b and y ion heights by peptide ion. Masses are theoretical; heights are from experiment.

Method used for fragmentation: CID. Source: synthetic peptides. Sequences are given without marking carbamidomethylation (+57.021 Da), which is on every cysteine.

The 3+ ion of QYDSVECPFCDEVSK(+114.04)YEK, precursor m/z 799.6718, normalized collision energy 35
• 276.155 2 y2+
• 292.129 2 b2+
• 341.182 1 y4++
• 384.698 3 y5++
• 407.156 2 b3+
• 434.232 3 y6++
• 439.219 10 y3+
• 498.753 2 y7++
• 556.267 3 y8++
• 593.257 2 b5+
• 636.282 9 y9++
• 681.357 7 y4+
• 709.816 3 y10++
• 722.299 4 b6+
• 758.343 100 y11++
• 768.389 30 y5+
• 838.358 54 y12++
• 867.457 11 y6+
• 882.330 4 b7+
• 902.879 46 y13++
• 952.414 25 y14++
• 979.383 2 b8+
• 995.930 9 y15++
• 996.500 23 y7+
• 1053.443 30 y16++
• 1111.527 10 y8+
• 1125.951 3 b17++
• 1126.451 3 b9+
• 1134.975 1 y17++
• 1271.557 7 y9+
• 1418.626 1 y10+
• 1515.678 4 y11+
• 1530.551 1 b12+